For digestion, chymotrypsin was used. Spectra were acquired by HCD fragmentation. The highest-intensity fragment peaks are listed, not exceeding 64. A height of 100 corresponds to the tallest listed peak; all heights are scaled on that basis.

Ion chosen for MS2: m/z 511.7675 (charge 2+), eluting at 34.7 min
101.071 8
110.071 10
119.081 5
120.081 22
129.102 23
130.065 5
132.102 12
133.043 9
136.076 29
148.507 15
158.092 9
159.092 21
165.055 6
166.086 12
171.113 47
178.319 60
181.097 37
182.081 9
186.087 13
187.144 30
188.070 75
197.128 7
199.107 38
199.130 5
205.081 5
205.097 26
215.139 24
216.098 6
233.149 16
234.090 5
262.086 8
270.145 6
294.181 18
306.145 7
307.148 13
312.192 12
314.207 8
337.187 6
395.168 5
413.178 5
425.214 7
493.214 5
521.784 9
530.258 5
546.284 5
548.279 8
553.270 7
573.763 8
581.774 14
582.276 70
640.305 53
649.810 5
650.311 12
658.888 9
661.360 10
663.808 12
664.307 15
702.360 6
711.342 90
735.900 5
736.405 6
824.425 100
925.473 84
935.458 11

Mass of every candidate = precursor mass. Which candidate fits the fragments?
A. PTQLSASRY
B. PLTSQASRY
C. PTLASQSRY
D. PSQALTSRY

PTLASQSRY, candidate C.

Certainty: confident, 99%
Interpreted peaks:
- y7, 824.425
- y6, 711.342
- y8, 925.473
- y5, 640.305
- a2, 171.113
- b2, 199.107
- b2-H2O, 181.097
- int TL-CO, 187.144
- Y immonium, 136.076
- int TL, 215.139
- b3-H2O, 294.181
- b3, 312.192
- y1, 182.081
- Q immonium, 101.071
- int TL-H2O, 197.128
- y4, 553.270
- y3, 425.214
- int SQ, 216.098